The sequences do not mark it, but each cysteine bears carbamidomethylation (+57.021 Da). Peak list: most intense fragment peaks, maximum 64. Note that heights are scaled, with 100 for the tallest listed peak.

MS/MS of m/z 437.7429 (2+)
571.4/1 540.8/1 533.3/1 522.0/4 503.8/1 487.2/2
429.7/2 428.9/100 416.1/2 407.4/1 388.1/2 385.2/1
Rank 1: NNISWLK (confidence 55%)
Labelled peaks: p-18(2+) = 428.9

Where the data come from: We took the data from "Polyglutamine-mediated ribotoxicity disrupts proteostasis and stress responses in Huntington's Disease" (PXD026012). The study's record names Homo sapiens and Mus musculus. Conditions of this sample: method: CID, ion trap MS/MS peak list (MaxQuant). The enzyme used for digestion was trypsin. Fragment tolerance: 0.5 m/z.